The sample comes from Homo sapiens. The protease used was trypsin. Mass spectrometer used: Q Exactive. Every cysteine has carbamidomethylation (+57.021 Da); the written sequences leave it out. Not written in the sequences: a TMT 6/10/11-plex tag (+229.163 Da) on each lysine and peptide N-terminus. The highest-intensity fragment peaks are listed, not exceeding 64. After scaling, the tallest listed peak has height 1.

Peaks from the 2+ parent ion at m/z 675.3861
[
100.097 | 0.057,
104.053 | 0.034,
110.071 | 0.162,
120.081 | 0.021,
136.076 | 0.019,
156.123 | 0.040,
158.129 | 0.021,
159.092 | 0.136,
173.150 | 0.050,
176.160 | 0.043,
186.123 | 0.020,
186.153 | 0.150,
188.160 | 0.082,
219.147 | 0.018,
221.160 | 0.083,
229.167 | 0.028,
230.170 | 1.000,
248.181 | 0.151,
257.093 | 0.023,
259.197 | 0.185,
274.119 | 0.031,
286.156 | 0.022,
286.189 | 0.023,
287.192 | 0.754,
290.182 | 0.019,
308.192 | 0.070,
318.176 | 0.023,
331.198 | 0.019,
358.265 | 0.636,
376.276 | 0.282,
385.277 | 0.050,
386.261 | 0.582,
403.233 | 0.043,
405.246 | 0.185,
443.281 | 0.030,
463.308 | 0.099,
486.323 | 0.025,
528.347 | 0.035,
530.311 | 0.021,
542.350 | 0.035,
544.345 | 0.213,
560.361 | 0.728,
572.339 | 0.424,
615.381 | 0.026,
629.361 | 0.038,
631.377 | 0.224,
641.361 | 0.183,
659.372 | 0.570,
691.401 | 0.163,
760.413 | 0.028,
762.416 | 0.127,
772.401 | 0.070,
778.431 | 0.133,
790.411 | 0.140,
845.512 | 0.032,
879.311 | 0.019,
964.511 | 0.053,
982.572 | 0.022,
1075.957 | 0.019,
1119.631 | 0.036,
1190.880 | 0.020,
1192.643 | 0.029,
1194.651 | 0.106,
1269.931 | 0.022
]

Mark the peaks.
{"376.28": "y1 +K", "463.31": "y2 +S", "560.36": "y3 +P", "691.40": "y4 +M", "778.43": "y5 +S", "964.51": "y6 +W", "287.19": "b1 +G", "386.26": "b2 +V", "572.34": "b3 +W", "659.37": "b4 +S", "790.41": "b5 +M", "542.35": "y3-H2O", "641.36": "b4-H2O", "772.40": "b5-H2O", "259.20": "a1", "358.27": "a2", "544.35": "a3", "631.38": "a4", "762.42": "a5", "274.12": "internal WS", "286.16": "internal VW", "104.05": "M immonium", "159.09": "W immonium", "230.17": "tag ion"}

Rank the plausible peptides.
GVWSMPSK
Confidence: 99%
Lower-ranked matches: nothing close

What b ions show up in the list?
b1, b2, b3, b4 and b5.

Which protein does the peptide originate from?
Palmitoyl-protein thioesterase ABHD10, mitochondrial (ABHD10, Q9NUJ1), residues 201 to 208.

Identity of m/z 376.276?
Peak m/z 376.276 -> y1: the last residue (K), charge 1+.

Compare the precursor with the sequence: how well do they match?
The computed m/z is 675.3862; the error is therefore -0.2 ppm.